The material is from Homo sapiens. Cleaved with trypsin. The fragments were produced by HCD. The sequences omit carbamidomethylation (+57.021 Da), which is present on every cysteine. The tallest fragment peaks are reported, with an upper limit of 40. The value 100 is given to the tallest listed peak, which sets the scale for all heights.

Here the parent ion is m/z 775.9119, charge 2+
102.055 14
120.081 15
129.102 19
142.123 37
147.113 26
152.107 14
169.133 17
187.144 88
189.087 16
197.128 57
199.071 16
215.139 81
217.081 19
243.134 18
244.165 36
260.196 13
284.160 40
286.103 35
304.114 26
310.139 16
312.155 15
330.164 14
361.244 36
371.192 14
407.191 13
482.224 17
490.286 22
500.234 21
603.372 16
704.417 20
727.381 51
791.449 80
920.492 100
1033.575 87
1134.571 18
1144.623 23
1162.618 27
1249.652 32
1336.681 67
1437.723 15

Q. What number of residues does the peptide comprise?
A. Residue count: 14.

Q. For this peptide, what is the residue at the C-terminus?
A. Lysine (K).

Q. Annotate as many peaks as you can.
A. Imm-E = 102.055, y_1-H2O = 129.102, y_1 = 147.113, a_2 = 187.144, int. TS = 189.087, b_2-H2O = 197.128, int. SE-H2O = 199.071, b_2 = 215.139, int. SE = 217.081, int. EL = 243.134, y_2 = 260.196, b_3-H2O = 284.160, int. SSE-H2O = 286.103, int. SSE = 304.114, int. SEL-H2O = 312.155, int. SEL = 330.164, y_3 = 361.244, b_4-H2O = 371.192, y_4 = 490.286, b_5-H2O = 500.234, y_5 = 603.372, y_6 = 704.417, y_7 = 791.449, y_8 = 920.492, y_9 = 1033.575, y_10 = 1162.618, y_11 = 1249.652, y_12 = 1336.681, y_13 = 1437.723

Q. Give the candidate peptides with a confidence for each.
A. LTSSELESTLETLK, probability 0.99

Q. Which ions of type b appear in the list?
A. b2.

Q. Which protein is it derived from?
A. Leucine-rich PPR motif-containing protein, mitochondrial (LRPPRC, P42704), residues 659 to 672.